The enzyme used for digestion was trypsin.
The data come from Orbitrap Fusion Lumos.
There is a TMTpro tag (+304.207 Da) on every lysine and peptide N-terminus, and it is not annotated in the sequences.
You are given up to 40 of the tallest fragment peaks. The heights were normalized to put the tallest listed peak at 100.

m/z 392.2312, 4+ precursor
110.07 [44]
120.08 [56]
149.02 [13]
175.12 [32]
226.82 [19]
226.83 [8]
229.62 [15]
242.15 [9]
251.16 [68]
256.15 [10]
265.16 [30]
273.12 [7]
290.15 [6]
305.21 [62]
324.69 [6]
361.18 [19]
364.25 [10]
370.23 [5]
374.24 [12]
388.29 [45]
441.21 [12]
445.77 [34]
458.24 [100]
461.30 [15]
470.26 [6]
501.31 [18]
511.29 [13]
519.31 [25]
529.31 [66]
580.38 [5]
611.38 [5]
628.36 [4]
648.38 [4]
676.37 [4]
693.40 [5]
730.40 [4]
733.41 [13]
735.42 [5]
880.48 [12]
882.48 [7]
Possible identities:
* SHFKPADR, secure
PTMs: only the fixed ones | Elemental formula: C58[13C]14H114N16[15N]4O18 | Monoisotopic mass: 1564.8971 Da | Error: -0.9 ppm | Share of listed intensity explained: 69% | Peptide ends: one end was not made by the enzyme | Order not shown by the fragments: S1-H2
Fragment matches:
m/z 110.07: immonium H
m/z 120.08: immonium F
m/z 175.12: y(1)
m/z 229.62: y(4)(2+)
m/z 256.15: b(2)-H2O(2+)
m/z 265.16: b(2)(2+)
m/z 273.12: y(2)-NH3
m/z 290.15: y(2)
m/z 305.21: intact tag
m/z 361.18: y(3)
m/z 364.25: a(1)
m/z 370.23: b(4)(3+)
m/z 441.21: y(4)-NH3
m/z 445.77: y(5)(2+)
m/z 458.24: y(4)
m/z 501.31: a(2)
m/z 511.29: b(2)-H2O
m/z 519.31: y(6)(2+)
m/z 529.31: b(2)
m/z 580.38: int FK
m/z 648.38: a(3)
m/z 676.37: b(3)